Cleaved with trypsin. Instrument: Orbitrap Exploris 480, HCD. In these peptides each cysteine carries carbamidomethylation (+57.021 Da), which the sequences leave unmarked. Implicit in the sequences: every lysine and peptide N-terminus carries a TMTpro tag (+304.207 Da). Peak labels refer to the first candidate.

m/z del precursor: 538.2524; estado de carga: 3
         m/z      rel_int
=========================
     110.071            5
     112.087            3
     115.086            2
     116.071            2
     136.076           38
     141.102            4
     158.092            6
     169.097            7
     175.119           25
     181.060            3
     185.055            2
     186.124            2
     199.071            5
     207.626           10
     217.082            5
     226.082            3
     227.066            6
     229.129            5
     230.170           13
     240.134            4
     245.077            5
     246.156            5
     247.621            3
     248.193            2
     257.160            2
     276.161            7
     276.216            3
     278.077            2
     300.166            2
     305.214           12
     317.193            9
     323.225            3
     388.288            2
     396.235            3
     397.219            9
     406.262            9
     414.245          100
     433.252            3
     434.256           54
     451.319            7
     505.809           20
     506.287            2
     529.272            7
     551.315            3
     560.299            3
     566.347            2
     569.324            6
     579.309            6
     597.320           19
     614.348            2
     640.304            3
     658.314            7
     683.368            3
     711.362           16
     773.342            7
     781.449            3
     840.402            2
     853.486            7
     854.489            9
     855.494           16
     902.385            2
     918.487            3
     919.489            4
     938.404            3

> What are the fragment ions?
R-NH3 immonium 112.087 | Y immonium 136.076 | internal-PA-CO 141.102 | y1-NH3 158.092 | internal-PA 169.097 | y1 175.119 | y4++ 207.626 | internal-ED-CO 217.082 | internal-ED-H2O 227.066 | y2-NH3 229.129 | internal-PAA 240.134 | internal-ED 245.077 | y2 246.156 | y3-NH3 300.166 | whole tag 305.214 | y3 317.193 | y4-H2O 396.235 | y4-NH3 397.219 | a1 406.262 | y4 414.245 | b1 434.256 | y5 529.272 | a2 569.324 | b2-H2O 579.309 | b2 597.320 | y6-H2O 640.304 | y6 658.314 | a3 683.368 | b3 711.362 | y7 773.342 | b4 840.402 | y8 902.385 | b5-NH3 938.404

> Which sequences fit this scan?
{"EYNEDEDPAAR": "99%"}

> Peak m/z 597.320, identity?
m/z 597.320: b2, the first 2 residues (EY), charge 1+.

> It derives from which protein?
Protein Red (IK, Q13123), residues 63 to 73.